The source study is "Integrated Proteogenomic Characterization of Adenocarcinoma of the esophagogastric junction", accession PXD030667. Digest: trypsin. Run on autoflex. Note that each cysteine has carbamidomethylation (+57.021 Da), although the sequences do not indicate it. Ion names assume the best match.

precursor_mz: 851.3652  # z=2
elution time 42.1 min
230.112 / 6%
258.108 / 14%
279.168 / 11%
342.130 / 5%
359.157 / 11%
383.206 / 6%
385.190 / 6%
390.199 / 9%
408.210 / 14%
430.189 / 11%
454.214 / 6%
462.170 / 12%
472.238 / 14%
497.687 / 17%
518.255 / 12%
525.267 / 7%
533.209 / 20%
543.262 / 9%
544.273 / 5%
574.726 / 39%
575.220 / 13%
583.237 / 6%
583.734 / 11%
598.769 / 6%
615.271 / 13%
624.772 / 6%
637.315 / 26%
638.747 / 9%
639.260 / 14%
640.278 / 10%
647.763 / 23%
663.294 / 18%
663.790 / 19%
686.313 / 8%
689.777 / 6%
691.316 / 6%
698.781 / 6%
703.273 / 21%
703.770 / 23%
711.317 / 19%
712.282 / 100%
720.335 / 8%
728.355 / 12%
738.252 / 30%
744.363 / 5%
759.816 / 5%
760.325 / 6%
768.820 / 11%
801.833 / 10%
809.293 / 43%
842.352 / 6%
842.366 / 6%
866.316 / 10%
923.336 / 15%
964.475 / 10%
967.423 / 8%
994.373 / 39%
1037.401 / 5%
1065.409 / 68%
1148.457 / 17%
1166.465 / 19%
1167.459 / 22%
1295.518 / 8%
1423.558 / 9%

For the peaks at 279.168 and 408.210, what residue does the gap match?
The residue mass of glutamate (E) is 129.043, which matches the gap of 129.042.

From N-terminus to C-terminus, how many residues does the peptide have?
The peptide has 16 residues.

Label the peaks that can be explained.
internal-TQ: 230.112
internal-QE: 258.108
y2: 279.168
internal-TQE: 359.157
b3: 385.190
y3-H2O: 390.199
y3: 408.210
internal-ATQE: 430.189
b4-H3PO4: 454.214
b9 2+: 462.170
internal-TQEL: 472.238
b10 2+: 497.687
y4-H2O: 518.255
b11 2+: 533.209
b12-H2O 2+: 574.726
b12-NH3 2+: 575.220
b12 2+: 583.734
b13-H3PO4 2+: 598.769
y5: 637.315
b13-H2O 2+: 638.747
b13-NH3 2+: 639.260
b6-H3PO4: 640.278
b13 2+: 647.763
b14-H3PO4 2+: 663.294
b14-H3PO4 2+ isotope: 663.790
y6-NH3: 691.316
b14-H2O 2+: 703.273
b14-NH3 2+: 703.770
b7-H3PO4: 711.317
b14 2+: 712.282
b6: 738.252
b15-H2O 2+: 759.816
b15-NH3 2+: 760.325
b15 2+: 768.820
b7: 809.293
p-H2O 2+: 842.366
b8: 866.316
b9: 923.336
y10: 964.475
b11-H3PO4: 967.423
b10: 994.373
b11: 1065.409
b12-H2O: 1148.457
b12: 1166.465
b12 isotope: 1167.459
b14: 1423.558

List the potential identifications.
RNNS[Phospho]GEAGGAATQELF
Estimated probability: 99%